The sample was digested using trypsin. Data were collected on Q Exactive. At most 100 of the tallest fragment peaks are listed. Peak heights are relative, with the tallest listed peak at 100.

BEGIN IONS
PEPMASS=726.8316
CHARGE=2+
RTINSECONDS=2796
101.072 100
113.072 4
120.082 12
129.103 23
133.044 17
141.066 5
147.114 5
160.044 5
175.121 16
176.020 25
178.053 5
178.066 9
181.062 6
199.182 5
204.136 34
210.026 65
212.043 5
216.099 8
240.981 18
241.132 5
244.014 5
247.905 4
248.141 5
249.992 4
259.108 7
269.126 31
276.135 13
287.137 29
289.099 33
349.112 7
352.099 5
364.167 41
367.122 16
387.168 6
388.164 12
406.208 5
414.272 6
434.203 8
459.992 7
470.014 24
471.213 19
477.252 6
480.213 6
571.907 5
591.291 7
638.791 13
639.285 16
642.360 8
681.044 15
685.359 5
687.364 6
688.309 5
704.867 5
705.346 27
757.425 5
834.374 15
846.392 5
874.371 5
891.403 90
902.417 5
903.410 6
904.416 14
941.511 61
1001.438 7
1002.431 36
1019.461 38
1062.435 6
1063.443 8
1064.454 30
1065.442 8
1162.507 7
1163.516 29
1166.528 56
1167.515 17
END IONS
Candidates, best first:
  ASQFQGENNLC[Carbamidomethyl]GK (high)
Elemental formula: C59H93N19O22S | Precursor error: +1.6 ppm | Stretches of unproven order: A1-Q3
Peak assignments: 101.072 = Q immonium; 891.403 = y8; 1166.528 = y10; 364.167 = y3; 1019.461 = y9; 1002.431 = y9-NH3; 204.136 = y2; 269.126 = b3-H2O; 287.137 = b3; 705.346 = y6; 129.103 = y1-H2O; 133.044 = C(cam) immonium; 639.285 = y11-NH3++; 834.374 = y7; 638.791 = y11-H2O++; 120.082 = F immonium; 388.164 = NLC[Carbamidomethyl] internal; 434.203 = b4; 591.291 = y5; 1001.438 = y9-H2O; 477.252 = y4; 147.114 = y1; 141.066 = b2-H2O; 874.371 = y8-NH3; 688.309 = y6-NH3; 406.208 = a4